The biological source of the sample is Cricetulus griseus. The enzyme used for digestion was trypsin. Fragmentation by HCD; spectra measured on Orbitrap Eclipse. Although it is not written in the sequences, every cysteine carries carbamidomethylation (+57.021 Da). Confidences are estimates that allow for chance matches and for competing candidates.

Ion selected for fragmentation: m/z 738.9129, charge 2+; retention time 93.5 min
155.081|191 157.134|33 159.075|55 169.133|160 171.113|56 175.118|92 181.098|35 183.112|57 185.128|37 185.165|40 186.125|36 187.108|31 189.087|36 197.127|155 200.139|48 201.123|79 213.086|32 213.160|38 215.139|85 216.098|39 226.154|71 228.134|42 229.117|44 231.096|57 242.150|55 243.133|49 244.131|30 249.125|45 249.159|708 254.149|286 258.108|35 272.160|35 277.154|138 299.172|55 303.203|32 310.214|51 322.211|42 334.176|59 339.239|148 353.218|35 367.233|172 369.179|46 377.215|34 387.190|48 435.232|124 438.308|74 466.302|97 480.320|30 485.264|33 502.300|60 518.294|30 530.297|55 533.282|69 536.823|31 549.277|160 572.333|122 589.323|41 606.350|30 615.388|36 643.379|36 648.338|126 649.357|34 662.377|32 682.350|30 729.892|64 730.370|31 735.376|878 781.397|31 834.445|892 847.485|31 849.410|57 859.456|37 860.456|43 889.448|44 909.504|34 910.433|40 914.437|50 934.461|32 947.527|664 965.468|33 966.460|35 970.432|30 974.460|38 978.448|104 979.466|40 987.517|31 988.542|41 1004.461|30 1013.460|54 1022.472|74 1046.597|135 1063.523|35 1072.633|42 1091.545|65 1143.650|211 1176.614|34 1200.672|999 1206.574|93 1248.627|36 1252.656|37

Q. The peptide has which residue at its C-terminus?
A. R (arginine).

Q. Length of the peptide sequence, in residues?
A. Peptide length = 13 residues.

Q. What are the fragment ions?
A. y1 +R at 175.118 | y3 +PY at 435.232 | y4 +N at 549.277 | y6 +SV at 735.376 | y7 +V at 834.445 | y8 +L at 947.527 | y9 +V at 1046.597 | y10 +P at 1143.650 | y10^2 at 572.333 | y11 +G at 1200.672 | b2 +YI at 277.154 | b3 +G at 334.176 | b5 +PV at 530.297 | b6 +L at 643.379 | a2 at 249.159 | a5 at 502.300 | a6 at 615.388 | GP internal at 155.081 | PV-CO internal at 169.133 | IG internal at 171.113 | VL-CO internal at 185.165 | VS internal at 187.108 | PV internal at 197.127 | VL internal at 213.160 | GPV internal at 254.149 | PVL internal at 310.214 | IGPV internal at 367.233

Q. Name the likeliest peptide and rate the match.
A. YIGPVLVSVNPYR
Posterior probability: 0.99